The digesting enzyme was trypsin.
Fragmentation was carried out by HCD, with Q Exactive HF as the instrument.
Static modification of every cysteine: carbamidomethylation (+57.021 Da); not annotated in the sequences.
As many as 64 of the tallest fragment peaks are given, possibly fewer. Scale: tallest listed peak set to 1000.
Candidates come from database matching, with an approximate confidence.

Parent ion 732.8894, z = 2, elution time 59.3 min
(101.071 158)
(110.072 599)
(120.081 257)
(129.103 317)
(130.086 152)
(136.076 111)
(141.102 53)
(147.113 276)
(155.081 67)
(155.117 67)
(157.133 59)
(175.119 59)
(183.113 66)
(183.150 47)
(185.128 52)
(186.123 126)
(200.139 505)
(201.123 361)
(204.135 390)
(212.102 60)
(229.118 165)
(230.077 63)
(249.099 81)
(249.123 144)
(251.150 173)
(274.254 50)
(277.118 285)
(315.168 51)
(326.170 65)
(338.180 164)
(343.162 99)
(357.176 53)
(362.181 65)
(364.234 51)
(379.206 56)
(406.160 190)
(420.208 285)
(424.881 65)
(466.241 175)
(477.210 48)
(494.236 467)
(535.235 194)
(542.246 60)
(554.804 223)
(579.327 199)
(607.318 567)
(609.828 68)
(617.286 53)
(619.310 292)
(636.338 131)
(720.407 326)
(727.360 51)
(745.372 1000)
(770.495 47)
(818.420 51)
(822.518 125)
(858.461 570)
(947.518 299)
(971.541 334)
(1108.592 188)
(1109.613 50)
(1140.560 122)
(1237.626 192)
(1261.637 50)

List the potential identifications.
DLQHLLPIDSEGK
Confidence: confident, 99%
Other candidates: none found

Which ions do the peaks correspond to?
  147.113 y1
  204.135 y2
  420.208 y4
  535.235 y5
  745.372 y7
  858.461 y8
  971.541 y9
  1108.592 y10
  554.804 y10 2+
  229.118 b2
  357.176 b3
  494.236 b4
  607.318 b5
  720.407 b6
  1261.637 b11
  129.103 y1-H2O
  130.086 y1-NH3
  186.123 y2-H2O
  315.168 y3-H2O
  727.360 y7-H2O
  609.828 y11-H2O 2+
  477.210 b4-NH3
  201.123 a2
  466.241 a4
  579.327 a5
  251.150 HL internal
  326.170 PID internal
  364.234 HLL internal
  379.206 LQH internal
  542.246 PIDSE internal
  101.071 Imm-Q
  110.072 Imm-H

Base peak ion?
It is y7 at m/z 745.372: the last 7 residues (PIDSEGK), charge 1+.